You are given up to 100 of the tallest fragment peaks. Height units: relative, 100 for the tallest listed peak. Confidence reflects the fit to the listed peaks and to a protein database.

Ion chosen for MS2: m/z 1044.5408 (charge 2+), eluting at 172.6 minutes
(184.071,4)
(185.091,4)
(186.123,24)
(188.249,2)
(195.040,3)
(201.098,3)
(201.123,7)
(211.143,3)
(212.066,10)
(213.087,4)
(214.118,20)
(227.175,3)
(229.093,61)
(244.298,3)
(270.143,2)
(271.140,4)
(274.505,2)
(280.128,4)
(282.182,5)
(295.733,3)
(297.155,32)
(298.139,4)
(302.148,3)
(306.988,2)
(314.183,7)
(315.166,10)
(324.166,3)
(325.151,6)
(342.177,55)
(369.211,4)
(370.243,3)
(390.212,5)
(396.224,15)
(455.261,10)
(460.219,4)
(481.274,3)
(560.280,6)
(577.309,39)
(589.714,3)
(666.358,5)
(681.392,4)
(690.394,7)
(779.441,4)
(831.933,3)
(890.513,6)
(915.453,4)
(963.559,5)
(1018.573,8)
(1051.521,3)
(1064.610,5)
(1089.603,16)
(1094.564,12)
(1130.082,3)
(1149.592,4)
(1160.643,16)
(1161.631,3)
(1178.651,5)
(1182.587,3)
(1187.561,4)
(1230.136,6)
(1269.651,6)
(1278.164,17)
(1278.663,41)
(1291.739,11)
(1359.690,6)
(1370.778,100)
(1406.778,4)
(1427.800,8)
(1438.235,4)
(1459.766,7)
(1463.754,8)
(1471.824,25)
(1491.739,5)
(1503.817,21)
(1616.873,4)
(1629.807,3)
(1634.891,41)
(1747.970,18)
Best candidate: unknown
Precursor neutral mass: 2087.067 Da
Several fragments fit a peptide of similar m/z: NNIIYTPLAAQSILPGFTR, charge 2, m/z 1045.07; its peaks: b2 229.093, b3 342.177, b4 455.261, y5 577.309, y6 690.394, y8 890.513, y9 1018.573, y10 1089.603, y11 1160.643, y13 1370.778, y14 1471.824, y15 1634.891, y16 1747.970

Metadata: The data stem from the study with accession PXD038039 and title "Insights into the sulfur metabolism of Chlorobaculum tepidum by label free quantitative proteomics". The biological material was derived from Chlorobaculum tepidum TLS. Recorded for this sample: material: whole cell lysate; time: 40 hours post incubation. Peptides were produced with trypsin as the protease. These are HCD spectra.